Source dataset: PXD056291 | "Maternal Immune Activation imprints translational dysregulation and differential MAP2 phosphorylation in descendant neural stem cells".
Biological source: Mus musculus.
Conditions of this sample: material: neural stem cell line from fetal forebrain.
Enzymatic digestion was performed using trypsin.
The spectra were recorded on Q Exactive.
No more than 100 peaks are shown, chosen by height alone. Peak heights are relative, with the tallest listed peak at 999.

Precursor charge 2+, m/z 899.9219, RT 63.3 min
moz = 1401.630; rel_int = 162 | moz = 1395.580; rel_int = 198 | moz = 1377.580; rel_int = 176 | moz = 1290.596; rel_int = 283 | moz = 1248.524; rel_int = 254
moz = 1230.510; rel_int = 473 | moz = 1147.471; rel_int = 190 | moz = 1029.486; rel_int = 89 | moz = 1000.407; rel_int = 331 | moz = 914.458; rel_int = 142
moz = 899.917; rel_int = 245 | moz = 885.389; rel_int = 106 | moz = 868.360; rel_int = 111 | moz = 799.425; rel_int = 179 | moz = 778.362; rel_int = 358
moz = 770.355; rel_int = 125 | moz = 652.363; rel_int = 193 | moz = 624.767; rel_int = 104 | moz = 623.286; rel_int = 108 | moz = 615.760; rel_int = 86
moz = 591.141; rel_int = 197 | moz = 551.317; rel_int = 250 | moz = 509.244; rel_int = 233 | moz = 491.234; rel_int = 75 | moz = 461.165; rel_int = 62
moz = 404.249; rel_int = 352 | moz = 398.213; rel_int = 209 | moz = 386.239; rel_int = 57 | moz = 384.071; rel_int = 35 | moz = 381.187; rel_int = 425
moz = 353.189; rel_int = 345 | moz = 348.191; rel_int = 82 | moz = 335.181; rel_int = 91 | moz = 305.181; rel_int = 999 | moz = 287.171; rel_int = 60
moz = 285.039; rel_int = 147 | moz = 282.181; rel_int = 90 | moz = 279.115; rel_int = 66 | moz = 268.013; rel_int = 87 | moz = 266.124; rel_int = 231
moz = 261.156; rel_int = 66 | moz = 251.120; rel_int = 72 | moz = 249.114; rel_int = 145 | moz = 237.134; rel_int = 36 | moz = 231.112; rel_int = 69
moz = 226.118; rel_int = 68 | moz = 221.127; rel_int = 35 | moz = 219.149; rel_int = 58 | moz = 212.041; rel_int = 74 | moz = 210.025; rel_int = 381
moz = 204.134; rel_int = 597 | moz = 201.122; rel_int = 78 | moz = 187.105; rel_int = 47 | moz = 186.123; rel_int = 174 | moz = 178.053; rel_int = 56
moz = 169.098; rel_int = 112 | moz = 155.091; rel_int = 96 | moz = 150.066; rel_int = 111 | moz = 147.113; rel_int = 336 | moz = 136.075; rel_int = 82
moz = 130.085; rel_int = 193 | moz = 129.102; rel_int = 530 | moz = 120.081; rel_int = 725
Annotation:
- 147.113: y1
- 204.134: y2
- 305.181: y3
- 404.249: y4
- 551.317: y5
- 652.363: y6
- 799.425: y7
- 914.458: y8
- 1029.486: y9
- 1290.596: y11
- 778.362: y13^2+
- 381.187: b4
- 509.244: b5
- 623.286: b6
- 770.355: b7
- 885.389: b8
- 1000.407: b9
- 1147.471: b10
- 1248.524: b11
- 624.767: b11^2+
- 1395.580: b12
- 129.102: y1-H2O
- 130.085: y1-NH3
- 186.123: y2-H2O
- 187.105: y2-NH3
- 287.171: y3-H2O
- 386.239: y4-H2O
- 1401.630: y12-NH3
- 226.118: b3-H2O
- 491.234: b5-H2O
- 868.360: b8-NH3
- 1230.510: b11-H2O
- 615.760: b11-H2O^2+
- 1377.580: b12-H2O
- 353.189: a4
- 899.917: prec^2+
- 201.122: int VT
- 237.134: int VH
- 266.124: int HQ
- 348.191: int TFV
- 120.081: F immonium
Possible identities:
1) GSVHQNFDDFTFVTGK: 99%
PTMs: none
Elemental formula: C81H115N21O26
Precursor mass error: -1.6 ppm
Share of listed intensity explained: 81%
Protein match: Platelet-activating factor acetylhydrolase (Pla2g7, Q60963)
Location: 347-362
Species: Mus musculus
Residues whose order the peaks leave open: G1-V3